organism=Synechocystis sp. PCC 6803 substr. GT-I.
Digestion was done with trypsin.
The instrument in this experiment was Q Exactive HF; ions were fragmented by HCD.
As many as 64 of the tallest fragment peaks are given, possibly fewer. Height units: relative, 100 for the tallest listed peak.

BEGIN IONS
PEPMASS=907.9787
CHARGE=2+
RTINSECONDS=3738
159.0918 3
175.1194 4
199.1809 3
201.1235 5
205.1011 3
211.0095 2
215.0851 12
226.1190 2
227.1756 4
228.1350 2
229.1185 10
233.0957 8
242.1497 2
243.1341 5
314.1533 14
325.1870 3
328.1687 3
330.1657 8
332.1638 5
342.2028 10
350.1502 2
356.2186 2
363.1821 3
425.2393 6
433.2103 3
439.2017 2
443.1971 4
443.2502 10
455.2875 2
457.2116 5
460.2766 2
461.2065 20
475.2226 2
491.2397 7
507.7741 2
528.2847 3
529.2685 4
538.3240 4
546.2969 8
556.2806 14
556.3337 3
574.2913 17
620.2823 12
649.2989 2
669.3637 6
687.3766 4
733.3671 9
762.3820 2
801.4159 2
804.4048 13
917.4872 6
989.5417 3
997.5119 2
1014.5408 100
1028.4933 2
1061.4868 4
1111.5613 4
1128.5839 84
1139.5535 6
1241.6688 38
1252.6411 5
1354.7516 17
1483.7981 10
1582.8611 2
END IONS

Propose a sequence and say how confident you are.
MTVELINPIAIEQGMR
ID confidence: 0.99

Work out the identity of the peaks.
y1 = 175.1194; internal LI-28 = 199.1809; internal TV = 201.1235; a2 = 205.1011; b2-18 = 215.0851; internal LI = 227.1756; internal IN = 228.1350; internal VE = 229.1185; b2 = 233.0957; internal EL = 243.1341; b3-18 = 314.1533; internal INP = 325.1870; internal TVE = 330.1657; b3 = 332.1638; internal VEL = 342.2028; internal ELI = 356.2186; y3 = 363.1821; a4 = 433.2103; b4-18 = 443.1971; internal TVEL = 443.2502; internal VELI = 455.2875; b4 = 461.2065; y4 = 491.2397; y9^2 = 507.7741; a5 = 546.2969; b5-18 = 556.2806; b5 = 574.2913; y5 = 620.2823; b6-18 = 669.3637; b6 = 687.3766; y6 = 733.3671; b7 = 801.4159; y7 = 804.4048; y8 = 917.4872; y9-17 = 997.5119; y9 = 1014.5408; y10-17 = 1111.5613; y10 = 1128.5839; y11 = 1241.6688; y12 = 1354.7516; y13 = 1483.7981; y14 = 1582.8611